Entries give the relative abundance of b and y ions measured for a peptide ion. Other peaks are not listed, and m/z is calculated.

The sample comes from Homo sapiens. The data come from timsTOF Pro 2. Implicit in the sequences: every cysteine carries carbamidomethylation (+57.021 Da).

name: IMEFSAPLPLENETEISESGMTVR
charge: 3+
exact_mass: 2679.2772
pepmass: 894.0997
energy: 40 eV
MZ: [374.17, 375.24, 506.28, 521.24, 554.77, 563.30, 608.27, 650.33, 679.31, 776.36, 779.37, 791.36, 866.40, 889.45, 896.43, 952.97, 979.49, 1080.53, 1099.59, 1108.53, 1209.58, 1228.63]
relInt: [65, 96, 26, 52, 84, 67, 43, 52, 62, 72, 41, 26, 52, 52, 61, 100, 58, 48, 26, 46, 42, 43]
annotation: ["b(3)", "y(3)", "y(4)", "b(4)", "y(10)^2+", "y(5)", "b(5)", "y(6)", "b(6)", "b(7)", "y(7)", "y(14)^2+", "y(8)", "b(8)", "y(16)^2+", "y(17)^2+", "y(9)", "y(20)^2+", "b(10)", "y(10)", "y(11)", "b(11)"]

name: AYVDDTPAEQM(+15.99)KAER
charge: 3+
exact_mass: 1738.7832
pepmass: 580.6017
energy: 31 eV
MZ: [235.11, 334.18, 375.20, 503.29, 538.26, 588.79, 646.30, 703.81, 753.35, 762.33, 778.39, 834.88, 907.43, 978.47, 1075.52]
relInt: [51, 83, 15, 28, 72, 40, 52, 94, 100, 35, 25, 25, 33, 20, 53]
annotation: ["b(2)", "b(3)", "y(3)", "y(4)", "y(9)^2+", "y(10)^2+", "y(11)^2+", "y(12)^2+", "y(13)^2+", "b(7)", "y(6)", "y(14)^2+", "y(7)", "y(8)", "y(9)"]

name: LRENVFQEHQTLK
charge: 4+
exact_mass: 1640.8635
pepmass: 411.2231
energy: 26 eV
MZ: [260.20, 399.24, 489.30, 513.28, 515.77, 565.30, 612.35, 626.36, 755.40, 759.41, 883.46]
relInt: [68, 29, 46, 100, 15, 68, 32, 35, 28, 52, 46]
annotation: ["y(2)", "b(3)", "y(4)", "b(4)", "y(8)^2+", "y(9)^2+", "b(5)", "y(5)", "y(6)", "b(6)", "y(7)"]